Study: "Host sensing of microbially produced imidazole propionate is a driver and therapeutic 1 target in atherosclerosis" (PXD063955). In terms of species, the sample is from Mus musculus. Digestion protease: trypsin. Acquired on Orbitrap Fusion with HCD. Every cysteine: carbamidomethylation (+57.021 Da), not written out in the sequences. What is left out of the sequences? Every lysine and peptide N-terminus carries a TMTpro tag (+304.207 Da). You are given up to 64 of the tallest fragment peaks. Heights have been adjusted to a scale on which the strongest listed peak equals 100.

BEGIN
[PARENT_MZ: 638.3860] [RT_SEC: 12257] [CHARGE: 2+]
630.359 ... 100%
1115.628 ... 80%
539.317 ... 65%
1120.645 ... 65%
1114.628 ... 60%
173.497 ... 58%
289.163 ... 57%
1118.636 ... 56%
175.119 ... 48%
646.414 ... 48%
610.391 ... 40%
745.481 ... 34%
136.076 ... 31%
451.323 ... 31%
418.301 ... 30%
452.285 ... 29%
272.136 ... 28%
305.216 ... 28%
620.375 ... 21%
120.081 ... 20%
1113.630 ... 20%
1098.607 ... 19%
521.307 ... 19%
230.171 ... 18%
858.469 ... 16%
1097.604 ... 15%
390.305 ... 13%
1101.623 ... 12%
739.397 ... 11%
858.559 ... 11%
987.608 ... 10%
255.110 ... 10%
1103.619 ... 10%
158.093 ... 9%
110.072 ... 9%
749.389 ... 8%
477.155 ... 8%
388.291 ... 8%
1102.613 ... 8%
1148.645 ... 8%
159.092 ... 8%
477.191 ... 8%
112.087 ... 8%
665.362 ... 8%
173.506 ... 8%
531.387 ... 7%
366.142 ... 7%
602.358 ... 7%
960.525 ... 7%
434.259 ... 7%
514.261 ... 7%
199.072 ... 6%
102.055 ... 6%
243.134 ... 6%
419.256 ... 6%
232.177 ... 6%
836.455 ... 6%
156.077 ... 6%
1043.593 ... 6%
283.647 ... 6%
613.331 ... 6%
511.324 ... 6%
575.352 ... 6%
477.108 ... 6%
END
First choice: LIDVLENR
Match confidence: almost certain
PTMs: only the fixed ones; Formula: C50[13C]7H99N13[15N]2O17; Theoretical neutral mass: 1274.7519 Da; Precursor error: +4.4 ppm; Matched intensity: 35%; Bonds covered: 7 of 7; Source protein: Probable ATP-dependent RNA helicase DDX23 (Ddx23, D3Z0M9); Residues: 528-535; Organism: Mus musculus; Neutral mass: 1274.757 Da
Peak annotations: 102.055 -> E immonium | 112.087 -> R-NH3 immonium | 158.093 -> y1-NH3+ | 175.119 -> y1+ | 272.136 -> y2-NH3+ | 289.163 -> y2+ | 305.216 -> intact tag | 390.305 -> a1+ | 418.301 -> b1+ | 514.261 -> y4-NH3+ | 531.387 -> b2+ | 613.331 -> y5-NH3+ | 630.359 -> y5+ | 646.414 -> b3+ | 745.481 -> b4+ | 858.469 -> y7+ | 858.559 -> b5+ | 987.608 -> b6+